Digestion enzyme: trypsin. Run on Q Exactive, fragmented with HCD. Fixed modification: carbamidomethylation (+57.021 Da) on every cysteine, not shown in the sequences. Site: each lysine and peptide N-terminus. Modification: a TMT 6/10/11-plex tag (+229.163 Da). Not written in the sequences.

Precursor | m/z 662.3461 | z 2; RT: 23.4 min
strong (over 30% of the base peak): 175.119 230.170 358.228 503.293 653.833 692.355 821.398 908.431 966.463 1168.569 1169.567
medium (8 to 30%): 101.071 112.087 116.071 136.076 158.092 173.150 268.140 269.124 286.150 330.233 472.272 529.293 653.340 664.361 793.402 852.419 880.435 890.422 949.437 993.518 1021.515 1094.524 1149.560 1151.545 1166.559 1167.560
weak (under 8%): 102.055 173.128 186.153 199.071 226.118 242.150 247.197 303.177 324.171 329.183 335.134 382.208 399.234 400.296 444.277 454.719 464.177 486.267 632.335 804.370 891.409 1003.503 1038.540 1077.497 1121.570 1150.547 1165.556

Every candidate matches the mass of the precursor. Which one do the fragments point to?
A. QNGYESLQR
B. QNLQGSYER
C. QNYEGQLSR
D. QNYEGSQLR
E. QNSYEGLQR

Option A: QNGYESLQR. b and y ions matched in the spectrum: 13 for A, 6 for B, 8 for C, 9 for D and 9 for E.

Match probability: 0.99
Annotation: 101.071 is Imm-Q, 102.055 is Imm-E, 112.087 is Imm-R-NH3, 136.076 is Imm-Y, 158.092 is y(1)-NH3, 175.119 is y(1), 230.170 is whole tag, 242.150 is int. LQ, 286.150 is y(2)-NH3, 303.177 is y(2), 329.183 is int. SLQ, 330.233 is a(1), 335.134 is int. NGY, 358.228 is b(1), 399.234 is y(3)-NH3, 444.277 is a(2), 464.177 is int. NGYE, 472.272 is b(2), 486.267 is y(4)-NH3, 503.293 is y(4), 529.293 is b(3), 632.335 is y(5), 653.340 is precursor-H2O^2, 653.833 is precursor-NH3^2, 664.361 is a(4), 692.355 is b(4), 793.402 is a(5), 804.370 is b(5)-NH3, 821.398 is b(5), 852.419 is y(7), 880.435 is a(6), 890.422 is b(6)-H2O, 891.409 is b(6)-NH3, 908.431 is b(6), 949.437 is y(8)-NH3, 966.463 is y(8), 993.518 is a(7), 1003.503 is b(7)-H2O, 1021.515 is b(7)